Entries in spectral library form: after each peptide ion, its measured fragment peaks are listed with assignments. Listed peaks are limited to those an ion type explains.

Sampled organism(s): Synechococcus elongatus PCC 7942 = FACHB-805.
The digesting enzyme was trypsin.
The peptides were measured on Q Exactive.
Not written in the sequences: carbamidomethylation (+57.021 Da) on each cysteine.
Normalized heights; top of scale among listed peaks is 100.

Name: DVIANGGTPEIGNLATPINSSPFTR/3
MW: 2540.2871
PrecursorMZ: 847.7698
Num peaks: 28
120.081 22 imm F
143.118 22 internal IG-CO
171.113 12 internal IG
172.071 16 internal NG
175.119 23 y1
183.149 45 internal PI-CO
185.128 16 internal IA
187.108 59 a2
199.108 11 internal TP
211.144 25 internal PI
215.103 74 b2
216.098 13 internal GGT
227.102 36 internal PE
285.155 16 internal IGN
328.186 36 b3
340.186 13 internal PEI
399.224 21 b4
509.768 11 y9++
511.249 14 internal PEIGN
520.287 19 y4
607.315 12 y5
624.333 14 internal PEIGNL
694.353 20 y6
808.394 40 y7
921.479 11 y8
1018.530 100 y9
1119.582 32 y10
1190.619 35 y11
Est. probability: 99%